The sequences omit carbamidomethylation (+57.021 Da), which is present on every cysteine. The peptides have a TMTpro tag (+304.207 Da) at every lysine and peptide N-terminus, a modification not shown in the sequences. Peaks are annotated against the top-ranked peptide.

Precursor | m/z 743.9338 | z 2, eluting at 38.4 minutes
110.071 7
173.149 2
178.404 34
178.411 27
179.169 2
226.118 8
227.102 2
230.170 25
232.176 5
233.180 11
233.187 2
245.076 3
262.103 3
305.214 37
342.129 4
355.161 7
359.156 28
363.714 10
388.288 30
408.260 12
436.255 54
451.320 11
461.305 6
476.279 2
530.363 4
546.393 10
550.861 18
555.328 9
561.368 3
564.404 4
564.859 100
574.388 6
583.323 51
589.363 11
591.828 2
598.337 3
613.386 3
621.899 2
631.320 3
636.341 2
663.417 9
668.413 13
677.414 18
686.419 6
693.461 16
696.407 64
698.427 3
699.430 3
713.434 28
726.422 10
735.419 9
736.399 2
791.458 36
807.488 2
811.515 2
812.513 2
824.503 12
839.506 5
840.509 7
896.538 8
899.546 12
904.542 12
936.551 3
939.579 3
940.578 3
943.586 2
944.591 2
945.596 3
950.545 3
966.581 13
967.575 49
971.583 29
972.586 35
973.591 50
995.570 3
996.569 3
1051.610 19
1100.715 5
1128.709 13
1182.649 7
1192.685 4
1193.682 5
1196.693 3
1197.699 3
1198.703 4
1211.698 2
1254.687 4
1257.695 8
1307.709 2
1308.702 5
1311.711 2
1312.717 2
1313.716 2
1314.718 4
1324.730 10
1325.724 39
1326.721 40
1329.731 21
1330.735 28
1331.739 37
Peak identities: 262.103 y2 +QD, 359.156 y3 +P, 791.458 y4 +K, 904.542 y5 +L, 1051.610 y6 +F, 436.255 b1 +M, 583.323 b2 +F, 696.407 b3 +L, 1128.709 b4 +K, 564.859 b4++, 613.386 b5++ +P, 677.414 b6++ +Q, 245.076 y2-NH3, 342.129 y3-NH3, 408.260 a1, 555.328 a2, 668.413 a3, 1100.715 a4, 735.419 parent-NH3++, 693.461 int(FLK), 305.214 whole tag
Candidate: MFLKPQD (very high, 99%)
PTMs: only the fixed ones
Elemental formula: C56[13C]14H113N11[15N]4O17S
Theoretical neutral mass: 1485.8511 Da
Explained intensity: 39%
Protein: M-phase phosphoprotein 6 (MPHOSPH6, Q99547)
Organism: Homo sapiens
Order not fixed by the main ion series: none
Further peaks fit a co-eluting peptide: NGLHLPEQVQNEIK, charge 3, m/z 743.09; its peaks: 451.320 y1, 476.279 b2, 564.404 y2, 589.363 b3, 726.422 b4, 807.488 y4, 839.506 b5

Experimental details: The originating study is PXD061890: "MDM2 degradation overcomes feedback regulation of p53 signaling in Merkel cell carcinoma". The sample originates from Homo sapiens. Cleaved with trypsin. Spectra were recorded on Orbitrap Fusion Lumos using HCD fragmentation.